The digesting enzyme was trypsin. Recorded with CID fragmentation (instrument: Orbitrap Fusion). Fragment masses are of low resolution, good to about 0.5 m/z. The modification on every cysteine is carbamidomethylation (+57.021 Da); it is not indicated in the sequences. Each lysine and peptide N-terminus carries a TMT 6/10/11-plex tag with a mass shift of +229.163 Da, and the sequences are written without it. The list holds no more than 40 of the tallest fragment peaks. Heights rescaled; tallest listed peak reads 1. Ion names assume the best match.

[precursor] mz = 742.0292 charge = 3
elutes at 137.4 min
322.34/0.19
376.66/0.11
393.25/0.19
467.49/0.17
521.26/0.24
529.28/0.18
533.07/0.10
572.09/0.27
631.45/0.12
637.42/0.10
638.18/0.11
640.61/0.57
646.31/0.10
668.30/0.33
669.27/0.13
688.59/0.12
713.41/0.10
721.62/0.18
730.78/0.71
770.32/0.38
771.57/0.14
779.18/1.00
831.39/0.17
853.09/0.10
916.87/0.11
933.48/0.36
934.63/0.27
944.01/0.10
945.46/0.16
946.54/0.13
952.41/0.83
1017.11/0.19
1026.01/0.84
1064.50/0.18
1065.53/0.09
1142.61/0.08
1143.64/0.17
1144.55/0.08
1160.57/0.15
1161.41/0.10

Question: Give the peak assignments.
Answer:
393.25 → y3
521.26 → y4
529.28 → b3
533.07 → b8(2+)
631.45 → b10-H2O(2+)
637.42 → y10-H2O(2+)
640.61 → b10(2+)
646.31 → y10(2+)
668.30 → y5
669.27 → y5 13C
713.41 → b5
770.32 → b6
779.18 → b12(2+)
831.39 → y6
916.87 → b14(2+)
933.48 → b7
934.63 → b7 13C
945.46 → y7
952.41 → b15(2+)
1064.50 → b8
1065.53 → b8 13C
1160.57 → y9
1161.41 → y9 13C

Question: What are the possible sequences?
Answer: AIDPSGYMNTNYFQAFR (confidence 99%)

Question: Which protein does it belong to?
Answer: Thiol-disulfide oxidoreductase ResA (PAPYR_6216, A0ABQ8UIR7), residues 206 to 222.

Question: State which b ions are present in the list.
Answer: b3, b5, b6, b7, b8, b10, b12, b14 and b15.